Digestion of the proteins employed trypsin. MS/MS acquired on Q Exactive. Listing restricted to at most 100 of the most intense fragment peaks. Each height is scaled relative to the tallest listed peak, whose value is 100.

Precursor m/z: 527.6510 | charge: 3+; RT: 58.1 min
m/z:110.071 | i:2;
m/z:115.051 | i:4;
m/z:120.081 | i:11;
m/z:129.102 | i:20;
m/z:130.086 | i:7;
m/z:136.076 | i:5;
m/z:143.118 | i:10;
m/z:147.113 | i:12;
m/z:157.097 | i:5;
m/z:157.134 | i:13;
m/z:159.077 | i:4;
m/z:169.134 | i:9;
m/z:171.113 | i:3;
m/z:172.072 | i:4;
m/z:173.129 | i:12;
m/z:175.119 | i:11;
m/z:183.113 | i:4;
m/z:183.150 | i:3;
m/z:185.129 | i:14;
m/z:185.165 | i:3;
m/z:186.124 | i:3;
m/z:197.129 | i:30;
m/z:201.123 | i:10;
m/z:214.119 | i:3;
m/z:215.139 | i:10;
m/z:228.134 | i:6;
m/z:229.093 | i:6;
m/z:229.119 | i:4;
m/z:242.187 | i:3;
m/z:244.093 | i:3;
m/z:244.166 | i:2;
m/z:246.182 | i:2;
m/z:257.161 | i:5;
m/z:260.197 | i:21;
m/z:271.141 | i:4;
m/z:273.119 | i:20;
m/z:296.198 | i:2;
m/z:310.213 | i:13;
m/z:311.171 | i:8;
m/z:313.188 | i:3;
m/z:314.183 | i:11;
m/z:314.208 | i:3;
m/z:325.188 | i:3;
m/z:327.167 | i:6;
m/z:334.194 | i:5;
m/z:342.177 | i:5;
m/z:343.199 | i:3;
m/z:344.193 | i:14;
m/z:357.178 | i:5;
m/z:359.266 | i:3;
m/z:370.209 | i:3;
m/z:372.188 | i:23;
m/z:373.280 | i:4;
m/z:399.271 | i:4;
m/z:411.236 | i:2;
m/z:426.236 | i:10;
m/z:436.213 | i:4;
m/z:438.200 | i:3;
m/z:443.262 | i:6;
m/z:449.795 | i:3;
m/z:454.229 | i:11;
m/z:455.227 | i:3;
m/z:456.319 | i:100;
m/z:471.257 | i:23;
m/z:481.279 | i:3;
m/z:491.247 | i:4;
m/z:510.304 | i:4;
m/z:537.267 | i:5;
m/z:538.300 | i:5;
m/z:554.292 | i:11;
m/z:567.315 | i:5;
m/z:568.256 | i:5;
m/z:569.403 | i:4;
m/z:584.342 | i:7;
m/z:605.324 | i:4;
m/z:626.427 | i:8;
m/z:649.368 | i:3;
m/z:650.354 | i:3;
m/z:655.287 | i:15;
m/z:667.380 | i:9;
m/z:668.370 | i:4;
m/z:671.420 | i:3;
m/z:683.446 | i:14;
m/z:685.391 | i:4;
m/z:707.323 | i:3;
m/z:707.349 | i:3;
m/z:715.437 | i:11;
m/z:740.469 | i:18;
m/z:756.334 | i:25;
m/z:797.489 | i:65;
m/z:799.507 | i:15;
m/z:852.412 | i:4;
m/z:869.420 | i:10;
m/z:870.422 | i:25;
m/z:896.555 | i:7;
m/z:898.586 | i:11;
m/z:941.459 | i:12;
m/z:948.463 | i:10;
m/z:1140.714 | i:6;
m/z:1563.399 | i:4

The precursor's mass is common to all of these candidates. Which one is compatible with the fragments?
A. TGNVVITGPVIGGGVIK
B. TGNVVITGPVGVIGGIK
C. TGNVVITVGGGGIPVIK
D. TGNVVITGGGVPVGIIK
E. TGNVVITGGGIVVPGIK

Select C (TGNVVITVGGGGIPVIK). Looking at matched b and y ions, we get 10 for A, 10 for B, 16 for C, 11 for D and 9 for E.

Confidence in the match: confident
Ion assignments: {"115.051": "internal GG", "129.102": "y1-H2O", "130.086": "y1-NH3", "143.118": "internal GI-CO", "147.113": "y1", "157.097": "internal VG", "159.077": "b2", "169.134": "internal PV-CO", "171.113": "internal GI", "172.072": "internal GN", "173.129": "internal TV-CO", "183.113": "internal TV-H2O", "186.124": "internal NV-CO", "197.129": "internal PV", "201.123": "internal TV", "214.119": "internal NV", "215.139": "internal IT", "228.134": "internal GGI", "229.093": "internal GGGG", "242.187": "y2-H2O", "260.197": "y2", "271.141": "internal GNV", "273.119": "b3", "296.198": "internal VIT-H2O", "310.213": "internal IPV", "313.188": "internal NVV", "314.208": "internal VIT", "325.188": "internal GGIP", "344.193": "a4", "359.266": "y3", "370.209": "internal GNVV", "372.188": "b4", "443.262": "a5", "454.229": "b5-NH3", "456.319": "y4", "471.257": "b5", "567.315": "b6-NH3", "569.403": "y5", "584.342": "b6", "626.427": "y6", "667.380": "b7-H2O", "683.446": "y7", "685.391": "b7", "740.469": "y8", "797.489": "y9", "896.555": "y10"}